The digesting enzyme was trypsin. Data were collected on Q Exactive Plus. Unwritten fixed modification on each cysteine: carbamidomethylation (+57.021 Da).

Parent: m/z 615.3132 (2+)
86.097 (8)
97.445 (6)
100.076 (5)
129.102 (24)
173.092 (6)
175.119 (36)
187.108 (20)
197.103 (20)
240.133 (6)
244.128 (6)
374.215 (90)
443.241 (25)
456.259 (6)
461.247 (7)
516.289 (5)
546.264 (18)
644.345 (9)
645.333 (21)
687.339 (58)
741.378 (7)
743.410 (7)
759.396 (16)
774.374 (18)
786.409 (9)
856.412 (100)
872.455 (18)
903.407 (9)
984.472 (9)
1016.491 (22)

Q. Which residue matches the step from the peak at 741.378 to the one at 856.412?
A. Gap 115.034: asparagine (N) with deamidation, residue mass 115.027.

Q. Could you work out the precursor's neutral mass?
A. 1228.612 Da, obtained as 2 × (m/z − 1.00728).

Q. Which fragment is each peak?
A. y1 175.12, y3 374.22, y5 546.26, y6 645.33, y7 774.37, y8 903.41, y9 1016.49, b4 456.26, b7 741.38, b8 856.41, b9 984.47, b2-17 197.10, imm L/I 86.10

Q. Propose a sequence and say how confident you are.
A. {"GRLEEVGN[Deamidated]QAR": "firm, 99%"}